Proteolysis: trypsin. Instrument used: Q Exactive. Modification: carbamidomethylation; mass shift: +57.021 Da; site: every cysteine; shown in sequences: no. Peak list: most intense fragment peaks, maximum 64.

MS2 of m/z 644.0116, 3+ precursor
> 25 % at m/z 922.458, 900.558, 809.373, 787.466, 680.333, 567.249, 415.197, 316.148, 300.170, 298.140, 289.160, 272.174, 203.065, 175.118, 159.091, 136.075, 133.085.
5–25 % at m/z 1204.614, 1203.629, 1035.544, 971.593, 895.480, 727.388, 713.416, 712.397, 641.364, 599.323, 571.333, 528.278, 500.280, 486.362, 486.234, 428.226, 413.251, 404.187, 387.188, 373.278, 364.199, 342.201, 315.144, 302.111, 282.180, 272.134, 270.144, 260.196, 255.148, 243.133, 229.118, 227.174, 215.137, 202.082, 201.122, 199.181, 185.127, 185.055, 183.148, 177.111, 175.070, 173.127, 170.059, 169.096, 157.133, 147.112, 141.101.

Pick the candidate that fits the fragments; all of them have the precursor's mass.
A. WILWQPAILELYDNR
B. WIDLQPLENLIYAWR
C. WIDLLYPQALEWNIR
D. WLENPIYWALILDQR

A fits best.

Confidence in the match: secure
Explained peaks: 175.12 y_1, 289.16 y_2, 404.19 y_3, 567.25 y_4, 680.33 y_5, 809.37 y_6, 922.46 y_7, 1035.54 y_8, 1203.63 y_10, 300.17 b_2, 413.25 b_3, 727.39 b_5, 895.48 b_7, 272.13 y_2-NH3, 272.17 a_2, 141.10 PA-CO internal, 157.13 AI-CO internal, 169.10 PA internal, 185.13 AI internal, 199.18 IL-CO internal, 215.14 LE-CO internal, 227.17 IL internal, 243.13 LE internal, 282.18 PAI internal, 315.14 WQ internal, 428.23 LWQ internal, 136.08 immonium Y, 159.09 immonium W